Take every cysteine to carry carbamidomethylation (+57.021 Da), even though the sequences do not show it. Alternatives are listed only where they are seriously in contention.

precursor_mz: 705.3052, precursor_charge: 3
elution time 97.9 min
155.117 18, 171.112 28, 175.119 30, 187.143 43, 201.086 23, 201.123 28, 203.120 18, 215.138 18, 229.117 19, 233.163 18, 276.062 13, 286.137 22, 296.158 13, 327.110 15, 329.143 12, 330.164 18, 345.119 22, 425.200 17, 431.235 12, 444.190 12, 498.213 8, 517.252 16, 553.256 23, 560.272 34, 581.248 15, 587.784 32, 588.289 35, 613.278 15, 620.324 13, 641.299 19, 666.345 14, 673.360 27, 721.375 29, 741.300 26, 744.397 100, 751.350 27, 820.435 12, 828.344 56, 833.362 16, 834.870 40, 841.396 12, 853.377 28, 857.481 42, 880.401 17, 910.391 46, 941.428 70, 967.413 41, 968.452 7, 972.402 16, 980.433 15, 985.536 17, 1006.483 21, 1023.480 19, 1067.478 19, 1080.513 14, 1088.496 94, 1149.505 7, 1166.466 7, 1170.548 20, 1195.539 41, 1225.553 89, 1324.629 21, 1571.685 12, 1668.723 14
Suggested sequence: VADCPSCVHFLSGWYCR
Confidence: 99%
PTMs: only the fixed ones; Elemental formula: C92H132N26O26S3; Calculated monoisotopic mass: 2112.8968 Da; Precursor mass error: -1.4 ppm; Precursor neutral mass: 2112.894 Da; Residues whose order the peaks leave open: V1-A2, S6-C7, S12-W14, Y15-C16
Assignments: y8 at 1088.50; y9 at 1225.55; y7 at 941.43; y6 at 828.34; y13 2+ at 834.87; y1 at 175.12; b2 at 171.11; int(CPS) at 345.12; b3 at 286.14; y10 at 1324.63; y15 2+ at 972.40; int(CPS-H2O) at 327.11; y9 2+ at 613.28; int(PSCVH) at 581.25; y13 at 1668.72; y12 at 1571.69; int(PSCV) at 444.19; y3 at 498.21

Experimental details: Organism: Mytilus edulis. Recorded for this sample: material: digestive gland mitochondria; extract: phosphoprotein enrichment; treatment: hypoxia-reoxygenation (10 min anoxia, 15 min reoxygenation). Protease: trypsin. The instrument in this experiment was Q Exactive.